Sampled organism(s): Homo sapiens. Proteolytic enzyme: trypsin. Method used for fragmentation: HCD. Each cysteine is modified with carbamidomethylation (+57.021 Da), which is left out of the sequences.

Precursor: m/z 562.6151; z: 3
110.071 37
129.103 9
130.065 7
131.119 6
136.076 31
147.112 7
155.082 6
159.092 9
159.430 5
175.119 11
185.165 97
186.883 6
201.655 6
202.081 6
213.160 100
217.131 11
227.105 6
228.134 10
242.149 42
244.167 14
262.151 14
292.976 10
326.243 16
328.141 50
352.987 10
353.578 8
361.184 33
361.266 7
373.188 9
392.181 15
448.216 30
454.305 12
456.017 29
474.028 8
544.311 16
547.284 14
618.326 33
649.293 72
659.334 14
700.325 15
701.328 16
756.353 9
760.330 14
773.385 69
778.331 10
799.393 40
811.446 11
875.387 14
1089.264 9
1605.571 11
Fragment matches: internal-GP at 155.082; immonium W at 159.092; y1 at 175.119; a2 at 185.165; internal-SN at 202.081; b2 at 213.160; internal-PE at 227.105; internal-IQ at 242.149; b3 at 326.243; y3 at 361.184; y4 at 448.216; b4 at 454.305; y6 at 649.293; y7-H2O at 760.330; y7 at 778.331; b7 at 811.446; y8 at 875.387
Call: VIIQWNGPESNSGER
Probability correct: 0.99
Also possible: nothing close
PTMs: none | Species: Homo sapiens | Measured neutral mass: 1684.823 Da